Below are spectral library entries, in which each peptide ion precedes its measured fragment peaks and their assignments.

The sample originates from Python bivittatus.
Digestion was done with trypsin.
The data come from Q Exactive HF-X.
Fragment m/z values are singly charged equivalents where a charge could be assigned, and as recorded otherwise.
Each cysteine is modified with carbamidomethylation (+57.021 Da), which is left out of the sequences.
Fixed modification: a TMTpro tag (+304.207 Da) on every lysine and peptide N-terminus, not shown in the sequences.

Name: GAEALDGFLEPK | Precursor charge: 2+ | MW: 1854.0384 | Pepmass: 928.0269
mz	abundance	assignment
110.07	84
120.08	103	imm(F)
136.08	39
138.06	21
154.16	20
173.15	23
175.12	69
179.17	30
227.10	17	EP internal
230.17	190
232.18	60
233.18	107
305.21	182	whole tag
323.23	105
331.22	17
362.24	70	b1+
388.24	19
388.29	86
390.30	28
393.25	20
405.28	22	a2+
406.26	21
418.30	50
433.27	68	b2+
434.26	18
451.32	242	y1+
534.32	25	a3+
547.34	17
547.37	23
548.31	19
548.37	1000	y2+
562.32	168	b3+
580.36	19
605.36	24	a4+
633.35	186	b4+
659.41	106	y3-H2O+
675.40	20
677.42	104	y3+
718.44	31	a5+
746.44	135	b5+
768.46	28
790.50	75	y4+
861.46	363	b6+
877.50	26
896.56	18
918.49	125	b7+
919.02	26	parent-H2O++
994.59	147	y6+
1037.56	96	a8+
1065.56	209	b8+
1109.62	53	y7+
1132.63	24
1150.64	20	a9+
1178.64	174	b9+
1222.70	18	y8+
1279.68	29	a10+
1293.73	23	y9+
1307.68	313	b10+
1422.77	17	y10+
1675.89	25
1679.90	29
1693.91	123
1698.93	285
1855.05	510	parent+
END
Chance of being right: 99%

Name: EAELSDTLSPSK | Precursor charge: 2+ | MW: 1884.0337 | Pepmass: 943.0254
mz	abundance	assignment
179.17	17
230.17	101
232.18	17
233.18	57
305.21	78	whole tag
323.22	15
388.29	37
406.26	26	a1+
418.30	14
432.12	36
434.26	190	b1+
451.32	138	y1+
505.29	74	b2+
531.19	12
538.35	23	y2+
548.37	39
606.34	28	a3+
617.39	13	y3-H2O+
620.34	14
634.34	195	b3+
635.41	550	y3+
704.43	15	y4-H2O+
719.43	25	a4+
722.44	281	y4+
733.42	22
747.42	142	b4+
834.45	26	b5+
835.46	30
835.52	63	y5+
862.46	24
931.47	16	b6-H2O+
936.57	54	y6+
937.57	75
949.48	102	b6+
950.48	124
1006.50	13
1022.53	17	a7+
1032.52	42	b7-H2O+
1050.53	140	b7+
1051.60	35	y7+
1119.59	15
1135.62	24	a8+
1138.63	88	y8+
1145.60	58	b8-H2O+
1163.61	130	b8+
1222.64	37	a9+
1232.63	86	b9-H2O+
1250.64	165	b9+
1252.72	32
1380.75	23	y10+
1435.73	17
1451.79	42	y11+
1581.83	19
1653.87	15
1656.88	24
1706.89	41
1710.90	24
1713.91	16
1724.91	294
1728.92	307
1842.01	11
1868.03	77
1886.04	1000
2345.20	19
END
Chance of being right: 99%

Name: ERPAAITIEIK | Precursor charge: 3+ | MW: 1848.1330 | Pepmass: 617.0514
mz	abundance	assignment
110.07	226
147.11	42
187.14	63
197.13	39
215.14	67
222.16	49
230.17	144
233.18	66
290.18	130
305.21	103	whole tag
323.23	67
388.29	45
434.26	43	b1+
442.27	39
446.76	41
451.32	420	y1+
552.37	55
564.40	221	y2+
573.33	49	b2-NH3+
590.36	81	b2+
670.38	43	b3-NH3+
693.45	178	y3+
741.42	94	b4-NH3+
801.49	52	a5+
806.53	65	y4+
812.46	157	b5-NH3+
829.49	92	b5+
859.50	54
892.51	39
907.58	76	y5+
914.57	138	a6+
925.54	40	b6-NH3+
942.57	90	b6+
999.59	85
1008.58	43
1015.62	82	a7+
1025.60	66	b7-H2O+
1043.62	277	b7+
1125.61	46
1128.71	168	a8+
1129.62	73
1156.70	171	b8+
1257.75	202	a9+
1285.74	792	b9+
1370.83	80	a10+
1398.83	147	b10+
1416.84	51
1464.86	50
1510.84	48
1521.88	107
1527.87	294
1533.89	130
1536.90	48
1538.90	255
1544.93	86
1556.86	54
1601.96	40
1616.97	55
1619.98	73
1670.98	108
1676.00	94
1689.00	534
1693.02	1000
1849.14	947	parent+
END
Chance of being right: 99%

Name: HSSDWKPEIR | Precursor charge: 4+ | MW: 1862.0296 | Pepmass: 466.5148
mz	abundance	assignment
110.07	429	imm(H)
156.11	35
157.06	50
158.09	57	y1-NH3+
159.09	387	imm(W)
175.12	298	y1+
199.11	50	PE-CO internal
207.64	1000
221.64	480	b1++
227.10	123	PE internal
230.17	50
230.65	34
233.18	28
242.15	55
257.65	110	y4++
271.18	67	y2-NH3+
272.09	34
288.20	649	y2+
305.21	488	whole tag
323.23	44
340.19	37	PEI internal
370.25	32
388.29	314
414.28	162	a1+
417.25	84	y3+
442.27	320	b1+
461.30	92
497.27	97	y4-NH3+
501.31	105	a2+
511.29	134	b2-H2O+
514.30	795	y4+
529.31	194	b2+
570.33	67
580.32	37
598.33	118	b3-H2O+
616.34	60	b3+
619.39	30	WK internal
695.34	44
713.35	179	b4-H2O+
731.36	500	b4+
786.47	41
791.48	29
871.44	32
889.45	68	a5+
917.44	45	b5+
934.47	40
946.60	164	y5+
972.54	78
977.56	67
1087.57	43
1091.59	71
1132.68	246	y6+
1174.60	61
1179.62	75
1220.69	81
1247.71	130	y7+
1261.64	51
1265.65	109
1331.73	40	b6-H2O+
1334.74	155	y8+
1349.75	102	b6+
1385.75	33
1421.77	177	y9+
1845.02	46
END
Chance of being right: 99%

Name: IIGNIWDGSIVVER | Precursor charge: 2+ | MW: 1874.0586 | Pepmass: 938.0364
mz	abundance	assignment
110.07	43
120.08	32
136.08	22
158.09	17	y1-NH3+
159.09	24	imm(W)
175.12	163	y1+
201.12	11	SI internal
230.17	85
232.18	13
233.18	34
248.19	11
269.12	12
272.17	231
287.14	17	y2-NH3+
304.16	14	y2+
304.23	16
305.21	131	whole tag
323.22	63
376.25	14
386.20	14	y3-NH3+
388.29	20
390.30	151	a1+
403.23	16	y3+
418.30	337	b1+
451.32	81
502.30	18	y4+
503.39	12	a2+
517.37	13
531.38	111	b2+
588.40	25	b3+
615.38	12	y5+
702.45	80	b4+
759.44	562	y7+
787.54	21	a5+
815.53	104	b5+
857.44	11	y8-NH3+
874.46	46	y8+
929.03	12	parent-H2O++
942.47	18
1001.61	37	b6+
1060.54	95	y9+
1116.64	78	b7+
1173.62	35	y10+
1231.74	16
1242.68	28	b9-H2O+
1245.55	14
1260.69	24	b9+
1270.64	17	y11-NH3+
1287.67	34	y11+
1344.69	172	y12+
1439.75	11
1457.78	228	y13+
1570.85	18
1642.89	17
1645.90	37
1696.91	61
1700.94	47
1702.93	36
1713.93	317
1718.95	660
1742.92	13
1745.93	12
1858.04	66
1875.07	1000	parent+
END
Chance of being right: 99%

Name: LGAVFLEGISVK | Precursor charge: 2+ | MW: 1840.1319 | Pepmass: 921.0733
mz	abundance	assignment
110.07	72
120.08	51	imm(F)
230.17	217
232.18	44
233.18	79
305.21	196	whole tag
323.23	34
388.29	52
390.30	127	a1+
404.28	37
418.30	358	b1+
451.32	506	y1+
475.32	105	b2+
518.36	79	a3+
546.36	348	b3+
550.39	131	y2+
580.36	46
604.36	30
617.43	43	a4+
637.42	343	y3+
645.43	362	b4+
693.45	46
702.45	66
732.42	38
750.51	57	y4+
764.50	42	a5+
766.42	29
780.42	36
792.49	305	b5+
801.52	71
807.53	254	y5+
808.42	102
845.51	77
856.51	40
893.51	33
903.49	43
905.58	186	b6+
914.60	53
916.54	76
927.55	46
936.57	147	y6+
985.64	52
1034.62	201	b7+
1049.66	107	y7+
1083.58	29
1091.64	167	b8+
1176.73	49	a9+
1196.72	172	y8+
1204.73	162	b9+
1273.75	44	b10-H2O+
1291.76	76	b10+
1295.79	80	y9+
1370.79	43
1372.81	102	b11-H2O+
1390.83	40	b11+
1423.85	111	y11+
1536.93	53
1611.97	45
1667.00	43
1680.00	312
1685.02	648
1777.07	55
1823.13	54
1841.14	1000	parent+
END
Chance of being right: 99%